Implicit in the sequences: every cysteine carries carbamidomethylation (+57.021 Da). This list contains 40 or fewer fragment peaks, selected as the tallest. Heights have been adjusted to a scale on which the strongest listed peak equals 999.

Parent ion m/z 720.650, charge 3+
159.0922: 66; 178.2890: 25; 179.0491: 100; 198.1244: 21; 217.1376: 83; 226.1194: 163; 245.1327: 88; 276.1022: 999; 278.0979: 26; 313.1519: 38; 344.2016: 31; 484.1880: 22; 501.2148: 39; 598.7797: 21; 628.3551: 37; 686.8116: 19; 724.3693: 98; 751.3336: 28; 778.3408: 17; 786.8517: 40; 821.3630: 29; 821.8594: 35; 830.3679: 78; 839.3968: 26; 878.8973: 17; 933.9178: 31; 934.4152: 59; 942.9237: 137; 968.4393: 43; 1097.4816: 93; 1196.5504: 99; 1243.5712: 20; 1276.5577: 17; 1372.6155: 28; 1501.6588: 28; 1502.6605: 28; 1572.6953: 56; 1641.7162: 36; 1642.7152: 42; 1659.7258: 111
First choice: GNWQLVMHNYEEASPQPC, 0.90
Modifications: only the fixed ones
Elemental formula: C93H134N26O30S2
Monoisotopic mass: 2158.9201 Da
Intensity explained: 78%
Bonds covered: 8 of 17
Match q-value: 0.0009
Organism: Escherichia coli
Residues whose order the peaks leave open: G1-Y10
Annotated peaks: 159.0922 = W immonium, 179.0491 = y1, 198.1244 = internal PQ-CO, 226.1194 = internal PQ, 276.1022 = y2, 313.1519 = internal SPQ, 344.2016 = internal LVM, 484.1880 = y4-NH3, 501.2148 = y4, 686.8116 = b11++, 751.3336 = b12++, 778.3408 = b13-NH3++, 786.8517 = b13++, 821.3630 = b14-H2O++, 821.8594 = b14-NH3++, 830.3679 = b14++, 878.8973 = b15++, 933.9178 = b16-H2O++, 934.4152 = b16-NH3++, 942.9237 = b16++, 1243.5712 = b10, 1372.6155 = b11, 1501.6588 = b12, 1502.6605 = b12 M+1, 1572.6953 = b13, 1641.7162 = b14-H2O, 1642.7152 = b14-NH3, 1659.7258 = b14

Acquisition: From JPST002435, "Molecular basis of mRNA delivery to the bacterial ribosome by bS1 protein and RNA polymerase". Organism(s): Escherichia coli. Conditions of this sample: fraction: peptide SEC fraction 10. Enzymatic digestion was performed using trypsin. Data were collected with HCD fragmentation on Orbitrap Fusion Lumos.